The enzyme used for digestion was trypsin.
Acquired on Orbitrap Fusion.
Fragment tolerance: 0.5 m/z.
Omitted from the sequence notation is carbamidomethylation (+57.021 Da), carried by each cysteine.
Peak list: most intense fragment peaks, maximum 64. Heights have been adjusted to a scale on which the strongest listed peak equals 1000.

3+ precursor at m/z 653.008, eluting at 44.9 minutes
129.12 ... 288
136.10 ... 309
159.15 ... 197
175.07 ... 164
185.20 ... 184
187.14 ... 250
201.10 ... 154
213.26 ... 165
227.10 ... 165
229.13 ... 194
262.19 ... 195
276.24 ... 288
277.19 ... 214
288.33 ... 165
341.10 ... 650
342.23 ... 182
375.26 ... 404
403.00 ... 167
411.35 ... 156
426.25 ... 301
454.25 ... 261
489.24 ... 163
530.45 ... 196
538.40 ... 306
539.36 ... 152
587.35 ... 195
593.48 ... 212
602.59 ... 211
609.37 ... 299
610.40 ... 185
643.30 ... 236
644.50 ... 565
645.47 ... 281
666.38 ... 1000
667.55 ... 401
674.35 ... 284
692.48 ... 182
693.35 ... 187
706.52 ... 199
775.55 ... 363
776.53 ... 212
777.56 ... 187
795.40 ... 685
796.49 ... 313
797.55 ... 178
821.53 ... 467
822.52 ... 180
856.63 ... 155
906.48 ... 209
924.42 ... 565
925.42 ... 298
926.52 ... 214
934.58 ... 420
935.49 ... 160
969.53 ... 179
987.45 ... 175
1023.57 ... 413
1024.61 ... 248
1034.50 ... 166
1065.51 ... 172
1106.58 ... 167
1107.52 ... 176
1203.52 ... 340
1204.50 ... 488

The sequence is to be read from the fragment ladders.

The precursor appears at m/z 653.008 with charge 3+; its neutral mass is 1956.002 Da.

y fragments, read from the C-terminus, starting with one water and one proton (19.018):
y1 175.07: +156.05 = R
y2 288.33: +113.26 = L/I
y3 375.26: +86.93 = S
y4 538.40: +163.14 = Y
y5 609.37: +70.97 = A
y6 666.38: +57.01 = G
y7 795.40: +129.02 = E
y8 924.42: +129.02 = E
y9 1023.57: +99.15 = V
Last y ion to MH+: 933.44 = a gap of unknown composition

Series: b; read from: N-terminus; start: a proton (1.007):
b 692.48: +691.47 = a gap of unknown composition
b 821.53: +129.05 = E
b 934.58: +113.05 = L/I

Together the steps give [gap 691.47]ELVEEGAYSLR, with each open stretch written as its mass. L is written for L/I.

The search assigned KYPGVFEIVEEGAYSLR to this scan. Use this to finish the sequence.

KYPGVF weighs 691.369, for the gap of 691.47.
The whole peptide comes to 1955.999 Da, against 1956.002 measured.

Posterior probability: 99%
Marked peaks: 136.10 imm. Y, 175.07 y1+, 288.33 y2+, 375.26 y3+, 411.35 b7++, 538.40 y4+, 609.37 y5+, 666.38 y6+, 667.55 y6+ 13C, 674.35 b6-H2O+, 692.48 b6+, 795.40 y7+, 796.49 y7+ 13C, 821.53 b7+, 822.52 b7+ 13C, 924.42 y8+, 925.42 y8+ 13C, 934.58 b8+, 935.49 b8+ 13C, 1023.57 y9+, 1024.61 y9+ 13C